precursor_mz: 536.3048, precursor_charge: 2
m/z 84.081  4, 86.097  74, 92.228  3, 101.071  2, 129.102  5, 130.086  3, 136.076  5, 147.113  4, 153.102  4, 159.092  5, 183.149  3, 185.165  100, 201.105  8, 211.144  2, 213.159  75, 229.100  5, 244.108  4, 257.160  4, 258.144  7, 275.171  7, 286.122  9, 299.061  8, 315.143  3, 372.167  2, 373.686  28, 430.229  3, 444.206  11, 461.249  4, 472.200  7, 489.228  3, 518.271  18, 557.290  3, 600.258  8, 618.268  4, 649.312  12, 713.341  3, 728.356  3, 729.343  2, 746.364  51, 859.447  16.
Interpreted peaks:
y1 +K	147.113
y2 +Q	275.171
y3 +W	461.249
y4 +G	518.271
y5 +M	649.312
y6 +P	746.364
y6 2+	373.686
y7 +L	859.447
y7 2+	430.229
b2 +LV	213.159
y1-H2O	129.102
y1-NH3	130.086
y2-H2O	257.160
y2-NH3	258.144
y6-NH3	729.343
a2	185.165
int(LP-CO)	183.149
int(PM-CO)	201.105
int(LP)	211.144
int(PM)	229.100
int(GW)	244.108
int(PMG)	286.122
int(WQ)	315.143
int(GWQ)	372.167
int(PMGW)	472.200
int(PMGWQ)	600.258
imm. K-NH3	84.081
imm. L/I	86.097
imm. Q	101.071
imm. W	159.092
Top candidate: LVLPMGWQK - very strong, 99%
Modifications: none
Chemical formula: C51H82N12O11S
Calculated monoisotopic mass: 1070.5947 Da
Precursor mass error: +0.3 ppm
Share of listed intensity explained: 91%
Bond coverage: 7 of 8
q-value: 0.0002
Protein's organism: Drosophila melanogaster
Residues the ladder does not order: L1-V2

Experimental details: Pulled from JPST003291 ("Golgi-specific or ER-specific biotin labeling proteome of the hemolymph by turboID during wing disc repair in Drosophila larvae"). Species of origin: Drosophila melanogaster. Conditions of this sample: material: larval hemolymph; genotype: fat body Mgat2-V5-TurboID (Golgi-targeted); treatment: wing disc ablation. The proteins underwent trypsin digestion. Instrument: Q Exactive (fragmentation by HCD).